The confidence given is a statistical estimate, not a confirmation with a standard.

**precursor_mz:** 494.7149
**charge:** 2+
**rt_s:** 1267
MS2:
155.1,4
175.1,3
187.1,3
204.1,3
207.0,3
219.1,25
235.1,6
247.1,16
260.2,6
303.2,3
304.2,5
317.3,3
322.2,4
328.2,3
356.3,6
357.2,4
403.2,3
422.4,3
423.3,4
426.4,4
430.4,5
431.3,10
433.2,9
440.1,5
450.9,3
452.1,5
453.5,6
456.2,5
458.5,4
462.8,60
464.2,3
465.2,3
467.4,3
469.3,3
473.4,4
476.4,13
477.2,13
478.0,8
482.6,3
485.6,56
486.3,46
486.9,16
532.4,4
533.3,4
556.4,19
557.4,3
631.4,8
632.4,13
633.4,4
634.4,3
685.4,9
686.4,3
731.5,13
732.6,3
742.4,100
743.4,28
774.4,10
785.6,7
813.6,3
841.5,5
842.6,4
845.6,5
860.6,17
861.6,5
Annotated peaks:
* 175.1 = y1
* 219.1 = a2
* 247.1 = b2
* 304.2 = b3
* 322.2 = y2
* 433.2 = b4
* 469.3 = y3
* 485.6 = precursor-H2O++
* 556.4 = y4
* 557.4 = y4 M+1
* 685.4 = y5
* 686.4 = y5 M+1
* 742.4 = y6
* 743.4 = y6 M+1
* 841.5 = y7
Interpretation: M[+15.9949]VGESM[+15.9949]FR - firm
PTMs: oxidation on M1 and oxidation on M6 | Chemical formula: C40H65N11O14S2 | Mass error: -0.1 ppm | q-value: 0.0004 | Residues whose order the peaks leave open: none

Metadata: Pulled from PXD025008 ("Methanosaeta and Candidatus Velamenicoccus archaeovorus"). Conditions of this sample: run type: fraction series; organism: Methanosaeta and Candidatus Velamenicoccus archaeovorus (enrichment culture); material: cells; medium: methanogenic medium with limonene as carbon source; extract: 10 000 S pellet (10kS cells); fraction: gel slice 01. The proteins underwent trypsin digestion. These are CID spectra acquired on LTQ Orbitrap Velos. Fragment tolerance: 0.5 m/z.